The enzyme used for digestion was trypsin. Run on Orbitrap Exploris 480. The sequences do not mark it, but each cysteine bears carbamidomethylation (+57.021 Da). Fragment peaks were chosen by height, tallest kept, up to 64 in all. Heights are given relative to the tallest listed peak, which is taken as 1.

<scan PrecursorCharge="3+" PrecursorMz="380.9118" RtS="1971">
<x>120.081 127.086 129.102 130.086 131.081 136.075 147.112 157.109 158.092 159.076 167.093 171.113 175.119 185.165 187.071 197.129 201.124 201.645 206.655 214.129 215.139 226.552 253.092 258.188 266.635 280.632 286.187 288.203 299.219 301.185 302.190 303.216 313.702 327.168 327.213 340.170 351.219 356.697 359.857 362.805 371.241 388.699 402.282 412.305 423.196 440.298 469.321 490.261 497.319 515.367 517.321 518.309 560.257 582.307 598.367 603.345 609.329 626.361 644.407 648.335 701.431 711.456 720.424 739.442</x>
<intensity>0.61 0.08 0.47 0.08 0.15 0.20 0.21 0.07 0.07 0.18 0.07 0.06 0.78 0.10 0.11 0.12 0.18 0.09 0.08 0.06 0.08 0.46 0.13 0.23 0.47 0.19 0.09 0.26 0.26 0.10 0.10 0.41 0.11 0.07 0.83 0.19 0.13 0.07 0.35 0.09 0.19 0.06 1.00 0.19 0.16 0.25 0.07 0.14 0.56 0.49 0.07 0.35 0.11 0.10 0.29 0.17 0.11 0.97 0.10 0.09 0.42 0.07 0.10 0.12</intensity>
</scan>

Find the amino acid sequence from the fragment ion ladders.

Neutral mass 1139.714 Da (precursor m/z 380.9118, 3+).

Starting from water plus a proton (19.018), the y series reads from the C-terminus:
y1 175.119: +156.101 = R
y2 303.216: +128.097 = K
y3 402.282: +99.066 = V
y4 515.367: +113.085 = L/I
y5 644.407: +129.040 = E
y6 701.431: +57.024 = G
Gap between the last y ion and the whole peptide (MH+): 439.29 = a gap of unknown composition

Starting from a proton (1.007), the b series reads from the N-terminus:
b2 214.129: +213.122 = perhaps G + R, or N + V (order unknown)
b3 327.213: +113.084 = L/I
b4 440.298: +113.085 = L/I
b5 497.319: +57.021 = G
b6 626.361: +129.042 = E
b7 739.442: +113.081 = L/I
What is left from the last b ion to MH+ less water: 383.27 = a gap of unknown composition

From these steps alone: [213.122 Da]LLGELVKR. L stands for leucine or isoleucine, which have the same mass.

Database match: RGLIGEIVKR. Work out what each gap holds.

Gap 213.122 -> RG (213.123)
The peptide's calculated mass is 1139.714 Da.

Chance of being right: 99%
Fragment matches:
- 157.109: y1-H2O
- 158.092: y1-NH3
- 159.076: int. GE-CO
- 171.113: int. GL
- 175.119: y1
- 187.071: int. GE
- 201.645: y3^2
- 214.129: b2
- 258.188: y4^2
- 286.187: y2-NH3
- 299.219: a3
- 303.216: y2
- 313.702: y5-H2O^2
- 327.213: b3
- 351.219: y6^2
- 402.282: y3
- 412.305: a4
- 440.298: b4
- 469.321: a5
- 497.319: b5
- 515.367: y4
- 598.367: a6
- 609.329: b6-NH3
- 626.361: b6
- 644.407: y5
- 701.431: y6
- 739.442: b7